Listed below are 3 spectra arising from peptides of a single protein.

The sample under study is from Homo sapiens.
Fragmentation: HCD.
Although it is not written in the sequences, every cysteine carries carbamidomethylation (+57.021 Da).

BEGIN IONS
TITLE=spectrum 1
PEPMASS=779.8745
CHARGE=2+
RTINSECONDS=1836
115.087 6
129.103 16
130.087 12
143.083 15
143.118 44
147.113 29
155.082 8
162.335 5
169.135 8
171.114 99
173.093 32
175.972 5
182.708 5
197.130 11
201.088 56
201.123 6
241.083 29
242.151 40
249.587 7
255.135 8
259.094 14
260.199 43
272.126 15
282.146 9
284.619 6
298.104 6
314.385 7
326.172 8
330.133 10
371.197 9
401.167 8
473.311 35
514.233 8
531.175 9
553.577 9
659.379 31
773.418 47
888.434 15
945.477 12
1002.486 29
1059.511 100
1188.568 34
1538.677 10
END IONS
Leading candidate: VAAEEGGGDNGENVLK
Probability correct: 99%
Runners-up: nothing close
Ions assigned: y1 (147.11), y2 (260.20), y4 (473.31), y6 (659.38), y7 (773.42), y8 (888.43), y9 (945.48), y10 (1002.49), y11 (1059.51), y12 (1188.57), b2 (171.11), b3 (242.15), b4 (371.20), y1-H2O (129.10), y1-NH3 (130.09), a2 (143.12), internal AA-CO (115.09), internal AA (143.08), internal AE-CO (173.09), internal AE (201.09), internal EE-H2O (241.08), internal EE (259.09), internal AAE (272.13), internal AEE (330.13), internal AAEE (401.17)

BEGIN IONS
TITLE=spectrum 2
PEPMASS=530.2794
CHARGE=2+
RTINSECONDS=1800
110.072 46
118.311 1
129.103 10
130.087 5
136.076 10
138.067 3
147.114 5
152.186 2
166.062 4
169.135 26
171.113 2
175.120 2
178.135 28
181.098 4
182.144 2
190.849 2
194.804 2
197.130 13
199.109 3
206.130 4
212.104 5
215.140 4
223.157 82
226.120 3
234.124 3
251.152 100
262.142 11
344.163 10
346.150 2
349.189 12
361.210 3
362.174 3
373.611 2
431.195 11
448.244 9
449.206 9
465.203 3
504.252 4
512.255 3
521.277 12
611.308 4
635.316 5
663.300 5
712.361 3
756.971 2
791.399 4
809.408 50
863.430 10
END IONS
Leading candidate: HLPTYSVDK
Probability correct: 99%
Runners-up: nothing close
Ions assigned: y1 (147.11), y2 (262.14), y3 (361.21), y4 (448.24), y5 (611.31), y6 (712.36), y7 (809.41), b2 (251.15), y1-H2O (129.10), y1-NH3 (130.09), y7-H2O (791.40), a2 (223.16), precursor-H2O++ (521.28), internal PT-CO (171.11), internal PT-H2O (181.10), internal PT (199.11), internal PTY-H2O (344.16), internal PTY (362.17), internal PTYS (449.21), internal YSVD (465.20), internal PTYSVD (663.30), H immonium (110.07), Y immonium (136.08)

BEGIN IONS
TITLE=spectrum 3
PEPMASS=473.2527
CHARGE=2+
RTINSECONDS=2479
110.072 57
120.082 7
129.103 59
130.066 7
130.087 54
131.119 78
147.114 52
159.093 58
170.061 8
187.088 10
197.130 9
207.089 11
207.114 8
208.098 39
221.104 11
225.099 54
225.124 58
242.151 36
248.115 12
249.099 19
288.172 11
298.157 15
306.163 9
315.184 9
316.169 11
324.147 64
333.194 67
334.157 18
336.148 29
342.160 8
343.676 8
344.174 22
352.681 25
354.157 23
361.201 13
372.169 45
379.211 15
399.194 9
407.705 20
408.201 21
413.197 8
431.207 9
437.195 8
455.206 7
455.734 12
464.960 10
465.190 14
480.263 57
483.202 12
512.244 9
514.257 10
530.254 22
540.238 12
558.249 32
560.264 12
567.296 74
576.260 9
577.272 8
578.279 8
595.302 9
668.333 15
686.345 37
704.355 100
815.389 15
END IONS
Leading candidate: LQHSFWK
Probability correct: 99%
Runners-up: nothing close
Ions assigned: y1 (147.11), y2 (333.19), y3 (480.26), y4 (567.30), y5 (704.36), y5++ (352.68), b2 (242.15), b3 (379.21), y1-H2O (129.10), y1-NH3 (130.09), y2-H2O (315.18), y2-NH3 (316.17), y5-H2O (686.35), y5-H2O++ (343.68), y6-NH3 (815.39), y6-H2O++ (407.71), y6-NH3++ (408.20), b2-NH3 (225.12), b3-H2O (361.20), b5-H2O (595.30), b5-H2O++ (298.16), internal HS-H2O (207.09), internal HS (225.10), internal FW-CO (306.16), internal FW (334.16), internal HSF-H2O (354.16), internal HSF (372.17), internal HSFW (558.25), H immonium (110.07), F immonium (120.08), W immonium (159.09)

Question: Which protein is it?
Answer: Serine/threonine-protein kinase ULK4 (ULK4, Q96C45).

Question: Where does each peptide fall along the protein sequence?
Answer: VAAEEGGGDNGENVLK (157-172), LQHSFWK (275-281), HLPTYSVDK (444-452).

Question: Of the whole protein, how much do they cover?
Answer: 32/1275 residues (3%).